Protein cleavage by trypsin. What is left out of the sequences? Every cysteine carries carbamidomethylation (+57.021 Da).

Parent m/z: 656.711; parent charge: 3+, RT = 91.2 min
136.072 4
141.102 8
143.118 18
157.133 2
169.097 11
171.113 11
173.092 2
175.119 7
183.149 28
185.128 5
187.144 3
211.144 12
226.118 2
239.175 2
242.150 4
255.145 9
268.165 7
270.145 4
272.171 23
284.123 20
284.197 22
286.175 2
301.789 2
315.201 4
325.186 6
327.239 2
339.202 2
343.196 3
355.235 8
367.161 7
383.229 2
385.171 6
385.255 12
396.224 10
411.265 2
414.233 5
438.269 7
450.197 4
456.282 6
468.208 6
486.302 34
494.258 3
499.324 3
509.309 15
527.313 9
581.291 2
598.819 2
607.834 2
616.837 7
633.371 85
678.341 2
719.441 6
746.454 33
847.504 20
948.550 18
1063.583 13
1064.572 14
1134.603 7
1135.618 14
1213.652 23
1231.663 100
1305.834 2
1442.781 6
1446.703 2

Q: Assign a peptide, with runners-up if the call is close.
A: GIIATAPIPADTTLFTIPR 0.99

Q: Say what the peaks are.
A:
m/z 141.102: int AP-CO
m/z 143.118: a2
m/z 157.133: int IA-CO
m/z 169.097: int AP
m/z 171.113: b2
m/z 173.092: int AT
m/z 175.119: y1
m/z 183.149: int PI-CO
m/z 185.128: int IA
m/z 211.144: int PI
m/z 255.145: y2-NH3
m/z 268.165: int IAT-H2O
m/z 270.145: int TAP
m/z 272.171: y2
m/z 284.123: int PAD
m/z 284.197: b3
m/z 286.175: int IAT
m/z 327.239: a4
m/z 355.235: b4
m/z 383.229: int TAPI
m/z 385.171: int PADT
m/z 385.255: y3
m/z 438.269: b5-H2O
m/z 456.282: b5
m/z 486.302: y4
m/z 494.258: int PIPAD
m/z 499.324: a6
m/z 509.309: b6-H2O
m/z 527.313: b6
m/z 633.371: y5
m/z 719.441: b8-H2O
m/z 746.454: y6
m/z 847.504: y7
m/z 948.550: y8
m/z 1063.583: y9
m/z 1134.603: y10
m/z 1213.652: y11-H2O
m/z 1231.663: y11

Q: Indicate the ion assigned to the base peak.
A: The m/z 1231.663 peak is y11, meaning the last 11 residues (PADTTLFTIPR), charge 1+.

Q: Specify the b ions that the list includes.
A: b2, b3, b4, b5 and b6.

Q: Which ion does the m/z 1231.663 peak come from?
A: Ion: y11. m/z: 1231.663. Corresponds to the last 11 residues (PADTTLFTIPR), charge 1+.

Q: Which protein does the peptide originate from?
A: SET domain-containing protein (SMACR_05080, A0A8S8ZRL8), residues 50 to 68.